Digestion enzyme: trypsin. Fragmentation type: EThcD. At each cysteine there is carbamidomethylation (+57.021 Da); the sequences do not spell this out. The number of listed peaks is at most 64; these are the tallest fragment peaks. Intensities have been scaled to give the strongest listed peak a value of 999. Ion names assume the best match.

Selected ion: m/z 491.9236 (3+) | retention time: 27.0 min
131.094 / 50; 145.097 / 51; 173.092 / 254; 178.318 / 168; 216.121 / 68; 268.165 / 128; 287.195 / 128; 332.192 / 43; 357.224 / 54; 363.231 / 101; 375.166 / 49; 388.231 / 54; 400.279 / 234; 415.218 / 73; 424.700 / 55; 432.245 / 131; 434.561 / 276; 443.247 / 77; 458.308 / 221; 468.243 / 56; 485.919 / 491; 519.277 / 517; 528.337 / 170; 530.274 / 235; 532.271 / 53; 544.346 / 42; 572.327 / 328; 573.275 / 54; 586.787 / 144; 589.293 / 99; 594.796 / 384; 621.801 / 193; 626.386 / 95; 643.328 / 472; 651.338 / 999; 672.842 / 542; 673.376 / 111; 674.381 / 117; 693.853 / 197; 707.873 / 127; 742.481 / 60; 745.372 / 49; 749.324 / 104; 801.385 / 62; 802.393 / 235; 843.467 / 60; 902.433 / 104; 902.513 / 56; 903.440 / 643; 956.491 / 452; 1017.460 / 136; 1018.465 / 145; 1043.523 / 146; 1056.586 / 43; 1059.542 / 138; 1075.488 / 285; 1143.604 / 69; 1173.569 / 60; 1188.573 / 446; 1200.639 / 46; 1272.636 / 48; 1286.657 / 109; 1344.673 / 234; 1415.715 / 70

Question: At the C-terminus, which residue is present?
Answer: That is lysine (K).

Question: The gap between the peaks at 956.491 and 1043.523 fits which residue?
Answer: The gap amounts to 87.032; the matching residue is serine (S) at residue mass 87.032.

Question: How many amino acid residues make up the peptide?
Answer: It contains 14 residues.

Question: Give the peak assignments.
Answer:
843.467,y8
1059.542,y10
530.274,y10^2
594.796,y11^2
651.338,y12^2
434.561,y12^3
468.243,y13^3
131.094,z1
287.195,z2
400.279,z3
572.327,z5
673.376,z6
956.491,z9
1043.523,z10
586.787,z11^2
643.328,z12^2
693.853,z13^2
173.092,b2
415.218,b4
432.245,c4
519.277,c5
745.372,c7
802.393,c8
903.440,c9
1018.465,c10
1075.488,c11
1344.673,c13
672.842,c13^2
458.308,z4+H
674.381,z6+H
1173.569,z11+H
1286.657,z12+H
268.165,b3-H2O
801.385,c8-H
902.433,c9-H
1017.460,c10-H
145.097,a2
485.919,parent-H2O^3

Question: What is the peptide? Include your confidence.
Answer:
1. ATLESEPGTDGLRK (prob. 0.99)
Apparently also in the isolation window: KGEVIVVCGPSGSGK/3 at m/z 491.93, with y6 532.271, y7 589.293, b6 626.386, y8 749.324